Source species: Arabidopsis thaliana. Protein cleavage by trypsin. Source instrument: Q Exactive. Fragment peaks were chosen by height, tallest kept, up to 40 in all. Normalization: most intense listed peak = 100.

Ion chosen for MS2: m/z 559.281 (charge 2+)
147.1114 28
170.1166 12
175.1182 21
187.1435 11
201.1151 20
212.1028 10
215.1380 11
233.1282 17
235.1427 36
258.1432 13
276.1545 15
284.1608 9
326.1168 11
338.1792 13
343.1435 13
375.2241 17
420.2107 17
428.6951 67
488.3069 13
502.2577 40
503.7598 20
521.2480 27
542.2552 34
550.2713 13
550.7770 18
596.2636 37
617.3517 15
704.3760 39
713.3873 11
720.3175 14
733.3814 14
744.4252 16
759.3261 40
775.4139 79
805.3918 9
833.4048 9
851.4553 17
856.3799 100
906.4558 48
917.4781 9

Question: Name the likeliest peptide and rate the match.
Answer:
1) NPMASEIVEK [very strong, 99%]

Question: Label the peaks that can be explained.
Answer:
ion	m/z
y1	147.1114
b2	212.1028
y2-H2O	258.1432
y2	276.1545
b3-NH3	326.1168
b3	343.1435
y3	375.2241
y4	488.3069
y9++	502.2577
precursor-H2O++	550.2713
precursor-NH3++	550.7770
y5	617.3517
y6	704.3760
y7	775.4139
y8	906.4558